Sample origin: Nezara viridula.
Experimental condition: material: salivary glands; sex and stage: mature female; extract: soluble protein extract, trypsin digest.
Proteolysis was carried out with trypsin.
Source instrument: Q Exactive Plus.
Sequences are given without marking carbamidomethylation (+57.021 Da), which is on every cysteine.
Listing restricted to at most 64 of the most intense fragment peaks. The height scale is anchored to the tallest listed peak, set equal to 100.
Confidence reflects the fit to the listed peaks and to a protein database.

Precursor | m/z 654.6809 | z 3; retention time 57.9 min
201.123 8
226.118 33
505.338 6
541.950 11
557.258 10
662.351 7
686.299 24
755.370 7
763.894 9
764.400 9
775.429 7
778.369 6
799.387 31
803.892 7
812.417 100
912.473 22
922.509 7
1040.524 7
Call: IPQPPELFQIIENHMR, probability 99%
Intensity explained: 93%; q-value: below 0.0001; Organism: Nezara viridula; Observed mass: 1961.021 Da; Stretches of unproven order: I1-Q3, P5-E6, N13-R16
Fragment ions:
ion	m/z
y13++	812.417
internal PQ	226.118
y6	799.387
y5	686.299
y7	912.473
y13+++	541.950
y4	557.258
y12++ iso1	764.400
y12++	763.894
b8	922.509
y8	1040.524
b6	662.351
y12-NH3++	755.370
b7	775.429
y13-NH3++	803.892